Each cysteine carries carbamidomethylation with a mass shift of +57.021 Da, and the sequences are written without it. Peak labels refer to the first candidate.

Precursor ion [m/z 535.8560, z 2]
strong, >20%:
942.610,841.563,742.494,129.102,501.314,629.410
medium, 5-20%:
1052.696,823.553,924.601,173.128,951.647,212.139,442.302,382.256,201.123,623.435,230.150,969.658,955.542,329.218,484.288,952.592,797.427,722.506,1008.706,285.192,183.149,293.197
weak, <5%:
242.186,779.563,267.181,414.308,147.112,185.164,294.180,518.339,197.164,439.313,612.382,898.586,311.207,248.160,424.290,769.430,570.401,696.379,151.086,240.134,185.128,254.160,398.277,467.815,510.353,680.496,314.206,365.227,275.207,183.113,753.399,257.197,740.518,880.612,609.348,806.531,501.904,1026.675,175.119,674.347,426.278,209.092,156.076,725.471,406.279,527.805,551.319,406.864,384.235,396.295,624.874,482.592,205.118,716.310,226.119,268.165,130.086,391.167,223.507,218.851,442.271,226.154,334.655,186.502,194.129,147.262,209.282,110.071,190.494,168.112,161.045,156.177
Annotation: [(248.160, "y2"), (501.314, "y4"), (629.410, "y5"), (742.494, "y6"), (841.563, "y7"), (942.610, "y8"), (230.150, "b2"), (329.218, "b3"), (442.302, "b4"), (570.401, "b5"), (823.553, "b7"), (951.647, "b8"), (484.288, "y4-NH3"), (612.382, "y5-NH3"), (725.471, "y6-NH3"), (924.601, "y8-H2O"), (212.139, "b2-H2O"), (311.207, "b3-H2O"), (424.290, "b4-H2O"), (806.531, "b7-NH3"), (467.815, "b8-NH3 2+"), (414.308, "a4"), (173.128, "internal TV-CO"), (183.113, "internal TV-H2O"), (201.123, "internal TV"), (226.154, "internal KP"), (242.186, "internal LK"), (254.160, "internal PR"), (314.206, "internal TVL"), (382.256, "internal KPR"), (510.353, "internal KPRK")]
Possible identities:
* KTVLKPRKT (confident, 99%)
Chemical formula: C48H91N15O12
Error: +0.3 ppm
Bonds covered: 7 of 8
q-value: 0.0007
Species: Caenorhabditis elegans
Measured neutral mass: 1069.697 Da
Residues whose order the peaks leave open: P6-R7

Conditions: In terms of species, the sample is from Caenorhabditis elegans. Sample conditions: strain: syp-4::ha(ie29); gfp::cosa-1(meIs8); genotype: HA-tagged SYP-4, GFP-tagged COSA-1; material: meiotic nuclei from germline; time: young adult (48 hours after L1); medium: peptone-enriched nematode growth medium with E. coli OP50; treatment: bait: anti-HA antibody (SYP-4::HA); extract: anti-HA immunoprecipitation, in-gel digestion. Proteolysis: chymotrypsin.